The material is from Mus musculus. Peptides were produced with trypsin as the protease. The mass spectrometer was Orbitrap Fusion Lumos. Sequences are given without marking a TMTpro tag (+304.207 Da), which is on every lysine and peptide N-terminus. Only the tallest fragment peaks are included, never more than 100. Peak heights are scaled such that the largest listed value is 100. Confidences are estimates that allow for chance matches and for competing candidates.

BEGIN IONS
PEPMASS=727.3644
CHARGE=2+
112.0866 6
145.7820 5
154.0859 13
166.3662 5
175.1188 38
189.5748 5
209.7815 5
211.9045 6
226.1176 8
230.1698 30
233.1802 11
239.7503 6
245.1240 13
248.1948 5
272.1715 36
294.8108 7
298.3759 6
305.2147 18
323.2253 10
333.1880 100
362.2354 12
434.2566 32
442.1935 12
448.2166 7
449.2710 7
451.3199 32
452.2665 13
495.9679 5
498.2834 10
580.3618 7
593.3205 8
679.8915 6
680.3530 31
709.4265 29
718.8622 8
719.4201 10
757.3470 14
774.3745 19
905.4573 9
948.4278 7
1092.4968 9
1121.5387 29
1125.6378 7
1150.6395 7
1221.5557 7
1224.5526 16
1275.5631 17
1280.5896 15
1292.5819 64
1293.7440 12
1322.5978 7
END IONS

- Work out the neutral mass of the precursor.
  From (m/z − 1.00728) × 2 we get 1452.714 Da.

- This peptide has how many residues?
  Residues: 13.

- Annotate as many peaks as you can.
  y3: 333.19
y1: 175.12
b5: 680.35
b10: 1121.54
y8: 774.37
intact tag: 305.21
y8-17: 757.35
y2-17: 245.12
b1: 362.24
PGATD internal: 442.19
y12: 1092.50
b8: 905.46
PGA internal: 226.12
b4: 593.32
y4: 448.22
b2: 449.27
imm(R-17): 112.09

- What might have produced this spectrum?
  1. GSGSSPGATDASR (0.99)